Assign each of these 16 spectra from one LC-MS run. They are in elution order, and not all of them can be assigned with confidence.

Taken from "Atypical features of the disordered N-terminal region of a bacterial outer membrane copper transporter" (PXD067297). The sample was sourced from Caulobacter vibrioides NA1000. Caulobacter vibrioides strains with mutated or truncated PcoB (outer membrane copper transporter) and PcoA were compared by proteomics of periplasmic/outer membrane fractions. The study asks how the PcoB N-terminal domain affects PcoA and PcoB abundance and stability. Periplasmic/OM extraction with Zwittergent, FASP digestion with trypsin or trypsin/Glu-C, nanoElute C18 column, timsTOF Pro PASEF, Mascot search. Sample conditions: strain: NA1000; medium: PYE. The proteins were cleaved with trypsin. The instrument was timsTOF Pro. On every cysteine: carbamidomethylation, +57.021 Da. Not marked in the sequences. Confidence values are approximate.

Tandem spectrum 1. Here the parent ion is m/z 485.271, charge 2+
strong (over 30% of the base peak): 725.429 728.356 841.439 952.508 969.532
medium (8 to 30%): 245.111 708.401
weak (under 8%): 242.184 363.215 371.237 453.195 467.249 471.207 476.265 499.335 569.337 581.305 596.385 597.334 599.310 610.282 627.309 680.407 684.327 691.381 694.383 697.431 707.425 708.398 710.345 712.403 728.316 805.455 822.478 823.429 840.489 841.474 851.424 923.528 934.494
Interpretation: KLTRPEPE
Assignment confidence: 99%
Calculated monoisotopic mass: 968.5291 Da
Peak labels:
- b2, 242.18
- y2, 245.11
- b6^2+, 363.22
- internal-LTR, 371.24
- y4-H2O, 453.20
- y4, 471.21
- p-H2O^2+, 476.27
- b4, 499.34
- b5, 596.39
- y5-NH3, 610.28
- y5, 627.31
- a6, 697.43
- b6-H2O, 707.43
- b6-NH3, 708.40
- y6-H2O, 710.35
- b6, 725.43
- y6, 728.36
- b7-NH3, 805.46
- b7, 822.48
- y7-H2O, 823.43
- y7, 841.44
- p, 969.53

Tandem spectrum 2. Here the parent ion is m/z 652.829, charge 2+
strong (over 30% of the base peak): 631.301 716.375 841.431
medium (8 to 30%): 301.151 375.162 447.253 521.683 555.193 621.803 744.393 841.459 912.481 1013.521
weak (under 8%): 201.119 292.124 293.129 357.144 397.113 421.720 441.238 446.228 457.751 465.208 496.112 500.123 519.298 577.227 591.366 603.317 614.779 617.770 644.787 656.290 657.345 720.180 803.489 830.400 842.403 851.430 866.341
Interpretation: YGATAPLPACQR
Assignment confidence: 85%
Not ruled out: anything else (confidence 15%)
Calculated monoisotopic mass: 1303.6343 Da
Peak labels:
- b3, 292.12
- internal-GATA, 301.15
- b4-H2O, 375.16
- y5, 631.30
- y6, 744.39
- y7, 841.43
- y8, 912.48
- y9, 1013.52

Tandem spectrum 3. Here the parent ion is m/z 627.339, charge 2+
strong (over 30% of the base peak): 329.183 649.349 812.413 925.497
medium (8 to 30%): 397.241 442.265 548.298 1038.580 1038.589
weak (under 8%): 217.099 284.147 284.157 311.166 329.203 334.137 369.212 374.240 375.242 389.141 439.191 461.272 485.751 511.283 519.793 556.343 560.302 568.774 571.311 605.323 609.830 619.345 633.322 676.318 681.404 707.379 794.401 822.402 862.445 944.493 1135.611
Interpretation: TNIIYTSSVAGK
Assignment confidence: 99%
Calculated monoisotopic mass: 1252.6663 Da
Peak labels:
- b3-H2O, 311.17
- b3, 329.18
- y4, 374.24
- b4, 442.27
- y5, 461.27
- y10-NH3^2+, 511.28
- y10^2+, 519.79
- y6, 548.30
- b5, 605.32
- y7, 649.35
- y8-H2O, 794.40
- y8, 812.41
- y9, 925.50
- y10, 1038.58

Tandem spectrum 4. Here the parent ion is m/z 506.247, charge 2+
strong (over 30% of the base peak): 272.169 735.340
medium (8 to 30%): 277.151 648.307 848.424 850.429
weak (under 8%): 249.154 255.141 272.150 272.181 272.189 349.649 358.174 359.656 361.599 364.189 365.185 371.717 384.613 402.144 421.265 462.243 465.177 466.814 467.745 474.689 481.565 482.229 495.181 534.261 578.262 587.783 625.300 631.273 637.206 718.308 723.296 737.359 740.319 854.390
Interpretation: YLSNFDPR
Assignment confidence: 99%
Calculated monoisotopic mass: 1010.4821 Da
Peak labels:
- y2-NH3, 255.14
- y2, 272.17
- b2, 277.15
- y6-NH3^2+, 359.66
- b3, 364.19
- y4, 534.26
- b5, 625.30
- y5-NH3, 631.27
- y5, 648.31
- y6-NH3, 718.31
- b6-NH3, 723.30
- y6, 735.34
- b6, 740.32
- y7, 848.42

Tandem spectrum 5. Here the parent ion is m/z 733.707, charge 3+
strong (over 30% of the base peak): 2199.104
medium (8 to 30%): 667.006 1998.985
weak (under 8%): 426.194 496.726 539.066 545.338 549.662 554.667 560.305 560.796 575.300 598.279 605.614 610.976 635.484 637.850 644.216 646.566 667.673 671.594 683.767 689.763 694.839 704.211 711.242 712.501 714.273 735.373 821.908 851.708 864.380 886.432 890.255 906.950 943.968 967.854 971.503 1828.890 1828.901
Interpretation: SIGLGEDGPTHQPVEHVASLR
Assignment confidence: 80%
Not ruled out: anything else (confidence 20%)
Peak labels:
- y5, 545.34
- b14^2+, 694.84
- y15^2+, 821.91
- y16^2+, 886.43
- y18^2+, 971.50
- y17, 1828.89
- y19, 1998.99
- p, 2199.10

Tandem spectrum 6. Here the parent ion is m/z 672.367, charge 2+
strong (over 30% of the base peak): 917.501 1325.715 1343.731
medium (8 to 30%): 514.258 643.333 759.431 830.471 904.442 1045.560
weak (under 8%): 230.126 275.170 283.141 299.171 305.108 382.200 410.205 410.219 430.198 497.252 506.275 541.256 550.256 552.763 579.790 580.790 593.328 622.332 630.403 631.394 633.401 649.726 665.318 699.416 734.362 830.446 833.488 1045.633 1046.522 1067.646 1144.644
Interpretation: QAVQSAQ[+0.9840]SLALAR
Assignment confidence: 98%
Calculated monoisotopic mass: 1342.7205 Da
Peak labels:
- b3, 299.17
- b4-NH3, 410.21
- b5, 514.26
- y7, 759.43
- y8, 830.47
- y9, 917.50
- y10, 1045.56
- y11, 1144.64
- p, 1343.73

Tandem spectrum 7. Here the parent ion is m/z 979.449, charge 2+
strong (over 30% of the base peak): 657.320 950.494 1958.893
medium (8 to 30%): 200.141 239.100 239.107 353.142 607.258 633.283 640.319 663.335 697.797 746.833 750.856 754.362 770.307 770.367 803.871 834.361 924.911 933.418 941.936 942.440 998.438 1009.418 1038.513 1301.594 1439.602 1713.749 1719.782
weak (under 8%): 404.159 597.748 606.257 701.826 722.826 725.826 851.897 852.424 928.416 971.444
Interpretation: NIADKDPPVSSNNFGYYG
Assignment confidence: 85%
Not ruled out: anything else (confidence 15%)
Calculated monoisotopic mass: 1956.8854 Da
Peak labels:
- a2, 200.14
- y2, 239.10
- y5, 606.26
- b6, 657.32
- b7, 754.36
- b15-NH3^2+, 770.37
- b16-NH3^2+, 851.90
- b17-NH3^2+, 933.42
- b17^2+, 941.94
- b17^2+ isotope, 942.44
- b9, 950.49
- y12, 1301.59
- y16-NH3, 1713.75
- b16, 1719.78

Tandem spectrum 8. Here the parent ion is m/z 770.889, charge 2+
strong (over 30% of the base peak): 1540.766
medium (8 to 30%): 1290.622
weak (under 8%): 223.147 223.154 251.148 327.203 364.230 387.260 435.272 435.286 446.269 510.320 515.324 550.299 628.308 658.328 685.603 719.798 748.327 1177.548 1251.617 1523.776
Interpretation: HILADNCAMQLVR
Assignment confidence: 90%
Calculated monoisotopic mass: 1539.7650 Da
Peak labels:
- a2, 223.15
- b2, 251.15
- b3, 364.23
- b4, 435.27
- y4, 515.32
- b5, 550.30
- y10, 1177.55
- y11, 1290.62
- p, 1540.77

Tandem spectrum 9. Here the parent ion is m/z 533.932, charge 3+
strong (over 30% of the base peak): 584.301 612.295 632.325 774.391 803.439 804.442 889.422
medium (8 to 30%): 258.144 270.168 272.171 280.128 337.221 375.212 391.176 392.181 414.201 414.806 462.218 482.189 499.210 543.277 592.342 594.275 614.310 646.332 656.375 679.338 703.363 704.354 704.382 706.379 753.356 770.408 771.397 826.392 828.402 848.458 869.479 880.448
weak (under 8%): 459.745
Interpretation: VNDRFGHAAGDEALK
Assignment confidence: 60%
Not ruled out: anything else (confidence 40%)
Peak labels:
- b5-H2O, 614.31
- b5, 632.33
- y7, 703.36
- y8, 774.39
- b7, 826.39

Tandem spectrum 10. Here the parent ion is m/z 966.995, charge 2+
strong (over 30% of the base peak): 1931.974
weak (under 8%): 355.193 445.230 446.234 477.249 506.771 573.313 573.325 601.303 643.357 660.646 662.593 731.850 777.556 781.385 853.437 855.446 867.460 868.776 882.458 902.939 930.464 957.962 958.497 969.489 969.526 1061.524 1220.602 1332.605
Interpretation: IGGPFQ[+0.9840]LTDMNGKPVTEK
Assignment confidence: 50%
Not ruled out: anything else (confidence 50%)
Peak labels:
- y5, 573.33
- b6, 601.30
- y15^2+, 853.44
- y8-NH3, 855.45
- b9, 930.46

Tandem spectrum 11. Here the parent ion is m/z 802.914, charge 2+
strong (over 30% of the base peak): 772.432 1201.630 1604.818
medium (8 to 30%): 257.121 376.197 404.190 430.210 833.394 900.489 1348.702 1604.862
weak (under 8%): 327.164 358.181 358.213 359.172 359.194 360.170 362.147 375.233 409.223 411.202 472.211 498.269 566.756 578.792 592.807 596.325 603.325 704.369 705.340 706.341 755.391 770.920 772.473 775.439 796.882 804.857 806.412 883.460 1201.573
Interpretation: AQGFPGFQPSNVLSR
Assignment confidence: 85%
Not ruled out: anything else (confidence 15%)
Calculated monoisotopic mass: 1603.8107 Da
Peak labels:
- b3, 257.12
- y3-NH3, 358.21
- internal-GFPG, 359.17
- y3, 375.23
- a4, 376.20
- b4, 404.19
- internal-QGFP, 430.21
- y11-NH3^2+, 592.81
- b7, 705.34
- y7, 772.43
- b8, 833.39
- y8-NH3, 883.46
- y8, 900.49
- y11, 1201.63
- y12, 1348.70
- p, 1604.82

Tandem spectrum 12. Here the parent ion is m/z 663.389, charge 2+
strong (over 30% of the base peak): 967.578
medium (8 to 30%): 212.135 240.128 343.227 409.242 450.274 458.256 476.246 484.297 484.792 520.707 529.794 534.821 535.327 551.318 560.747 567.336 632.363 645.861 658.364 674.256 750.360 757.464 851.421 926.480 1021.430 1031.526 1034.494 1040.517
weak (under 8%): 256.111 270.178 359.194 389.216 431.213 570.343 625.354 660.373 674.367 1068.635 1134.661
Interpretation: GVTTPLVSIDPVK
Assignment confidence: 60%
Not ruled out: anything else (confidence 40%)
Peak labels:
- y3, 343.23
- b4, 359.19
- y4, 458.26
- y9^2+, 484.30
- y10^2+, 534.82
- y10^2+ isotope, 535.33
- b6-H2O, 551.32
- internal-PLVSID, 625.35
- y6, 658.36
- y9, 967.58
- y10, 1068.64

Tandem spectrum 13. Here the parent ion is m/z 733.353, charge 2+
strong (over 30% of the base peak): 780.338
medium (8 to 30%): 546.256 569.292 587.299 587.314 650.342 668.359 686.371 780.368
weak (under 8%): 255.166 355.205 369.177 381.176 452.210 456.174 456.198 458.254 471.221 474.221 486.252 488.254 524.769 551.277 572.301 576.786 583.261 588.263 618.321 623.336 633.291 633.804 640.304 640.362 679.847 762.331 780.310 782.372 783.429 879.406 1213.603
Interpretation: TVLDSAVPVDSFSE
Assignment confidence: 60%
Not ruled out: anything else (confidence 40%)
Peak labels:
- internal-PVDSF, 546.26
- b6-H2O, 569.29
- b6, 587.30
- b7-H2O, 668.36
- b7, 686.37
- y7-H2O, 762.33
- y7, 780.34
- b8, 783.43
- y8, 879.41
- b12-H2O, 1213.60

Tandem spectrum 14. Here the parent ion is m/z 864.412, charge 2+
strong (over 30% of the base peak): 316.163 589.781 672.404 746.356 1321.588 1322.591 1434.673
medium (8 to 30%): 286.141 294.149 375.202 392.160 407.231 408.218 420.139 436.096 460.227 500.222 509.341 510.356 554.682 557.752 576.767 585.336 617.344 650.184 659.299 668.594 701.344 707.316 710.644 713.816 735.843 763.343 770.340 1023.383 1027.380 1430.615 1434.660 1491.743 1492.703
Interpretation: AVKPIYDCCVDLGFA
Assignment confidence: 75%
Not ruled out: anything else (confidence 25%)
Peak labels:
- internal-DLG, 286.14
- y3, 294.15
- y4, 407.23
- internal-CCV, 420.14
- internal-DCC, 436.10
- b5, 509.34
- b6, 672.40
- b13^2+, 746.36
- y7-H2O, 763.34
- y13-H2O^2+, 770.34
- b11, 1321.59
- b11 isotope, 1322.59
- b12, 1434.67

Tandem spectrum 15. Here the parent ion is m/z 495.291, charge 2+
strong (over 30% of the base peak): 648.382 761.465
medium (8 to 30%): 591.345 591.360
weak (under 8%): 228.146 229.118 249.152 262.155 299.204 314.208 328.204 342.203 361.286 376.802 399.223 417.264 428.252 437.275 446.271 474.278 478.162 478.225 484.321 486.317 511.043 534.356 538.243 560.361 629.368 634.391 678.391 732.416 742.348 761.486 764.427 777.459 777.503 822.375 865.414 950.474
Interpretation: N[+0.9840]ILGGVIFR
Assignment confidence: 45%
Not ruled out: anything else (confidence 55%)
Peak labels:
- b2, 229.12
- a3, 314.21
- b3, 342.20
- b4, 399.22
- y5, 591.36
- y6, 648.38
- y7, 761.47

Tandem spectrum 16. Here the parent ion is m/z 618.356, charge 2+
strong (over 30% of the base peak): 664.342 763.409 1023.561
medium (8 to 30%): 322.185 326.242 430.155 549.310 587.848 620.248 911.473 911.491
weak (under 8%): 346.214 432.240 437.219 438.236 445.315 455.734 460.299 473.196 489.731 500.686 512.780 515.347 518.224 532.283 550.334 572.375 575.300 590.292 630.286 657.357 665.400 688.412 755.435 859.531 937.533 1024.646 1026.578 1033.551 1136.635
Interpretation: VLLFVDNIFR
Assignment confidence: 99%
Calculated monoisotopic mass: 1234.7074 Da
Peak labels:
- y2, 322.19
- b3, 326.24
- y7^2+, 455.73
- y4-NH3, 532.28
- y4, 549.31
- b5, 572.38
- y5, 664.34
- y6, 763.41
- y8, 1023.56
- y9, 1136.64